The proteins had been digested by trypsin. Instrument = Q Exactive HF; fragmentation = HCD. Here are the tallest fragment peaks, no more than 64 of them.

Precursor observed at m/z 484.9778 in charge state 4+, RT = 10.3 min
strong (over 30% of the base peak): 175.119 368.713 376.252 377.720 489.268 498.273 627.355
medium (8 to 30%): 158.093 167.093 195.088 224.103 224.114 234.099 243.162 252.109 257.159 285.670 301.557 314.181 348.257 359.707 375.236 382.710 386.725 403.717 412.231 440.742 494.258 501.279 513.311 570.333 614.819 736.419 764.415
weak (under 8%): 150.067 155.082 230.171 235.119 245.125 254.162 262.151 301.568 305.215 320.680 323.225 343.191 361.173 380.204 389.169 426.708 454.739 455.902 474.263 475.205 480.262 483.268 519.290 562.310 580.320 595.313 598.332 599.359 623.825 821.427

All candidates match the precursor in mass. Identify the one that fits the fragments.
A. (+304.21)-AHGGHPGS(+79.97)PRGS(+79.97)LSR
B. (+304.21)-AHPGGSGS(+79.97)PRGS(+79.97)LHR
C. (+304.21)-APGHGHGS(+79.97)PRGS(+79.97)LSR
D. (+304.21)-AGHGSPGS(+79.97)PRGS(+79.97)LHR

A, (+304.21)-AHGGHPGS(+79.97)PRGS(+79.97)LSR. b and y ions matched to peaks: 13 for A, 4 for B, 5 for C and 6 for D.

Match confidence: confident, 99%
Explained peaks:
- y7-H3PO4²⁺, 377.720
- b1, 376.252
- b4, 627.355
- y1, 175.119
- y5-H3PO4, 501.279
- b5²⁺, 382.710
- b3, 570.333
- b2, 513.311
- a1, 348.257
- internal-HG-CO, 167.093
- b8-H3PO4²⁺, 494.258
- b2²⁺, 257.159
- internal-HGG, 252.109
- b3²⁺, 285.670
- b4²⁺, 314.181
- y1-NH3, 158.093
- internal-HG, 195.088
- y3, 375.236
- b5, 764.415
- a5, 736.419
- cleaved tag, 305.215
- y2, 262.151
- y7²⁺, 426.708
- a4, 599.359
- internal-PG, 155.082
- internal-PR, 254.162
- internal-HP, 235.119
- y2-NH3, 245.125
- internal-HGGH, 389.169